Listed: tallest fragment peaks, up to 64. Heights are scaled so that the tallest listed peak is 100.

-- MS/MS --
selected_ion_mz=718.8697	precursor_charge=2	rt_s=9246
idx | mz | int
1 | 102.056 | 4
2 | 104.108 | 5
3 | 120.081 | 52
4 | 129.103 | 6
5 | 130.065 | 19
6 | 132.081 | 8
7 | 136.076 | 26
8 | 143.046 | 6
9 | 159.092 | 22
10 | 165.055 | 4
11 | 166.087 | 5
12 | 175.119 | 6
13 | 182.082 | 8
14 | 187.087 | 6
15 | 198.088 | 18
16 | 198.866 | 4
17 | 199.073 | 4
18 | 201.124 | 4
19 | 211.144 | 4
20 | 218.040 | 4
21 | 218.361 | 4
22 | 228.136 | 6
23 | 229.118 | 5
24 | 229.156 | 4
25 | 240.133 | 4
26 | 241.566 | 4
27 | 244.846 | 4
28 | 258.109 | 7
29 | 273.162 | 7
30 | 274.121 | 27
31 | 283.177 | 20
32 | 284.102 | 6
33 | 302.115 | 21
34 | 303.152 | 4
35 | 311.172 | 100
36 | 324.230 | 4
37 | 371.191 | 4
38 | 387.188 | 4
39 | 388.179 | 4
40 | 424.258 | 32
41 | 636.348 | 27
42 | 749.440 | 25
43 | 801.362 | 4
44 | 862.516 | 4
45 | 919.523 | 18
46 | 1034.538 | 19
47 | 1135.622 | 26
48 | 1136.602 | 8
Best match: DWTDGLLSNIFR [99%]
Precursor error: +10.6 ppm | Neutral mass: 1435.725 Da | Order taken from the database: D1-W2, T3-D4, S8-F11
What each peak is: 120.081 [immonium F] | 159.092 [immonium W] | 175.119 [y1] | 274.121 [a2] | 284.102 [b2-H2O] | 302.115 [b2] | 387.188 [internal TDGL] | 636.348 [y5] | 749.440 [y6] | 801.362 [b7] | 862.516 [y7] | 919.523 [y8] | 1135.622 [y10]

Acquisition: The sample was sourced from Nematostella vectensis. Recorded for this sample: material: whole polyps (3 females pooled); strain: North Carolina population; treatment: control (20 °C, normal conditions). Cleaved with trypsin. Acquisition details: instrument Q Exactive, fragmentation HCD.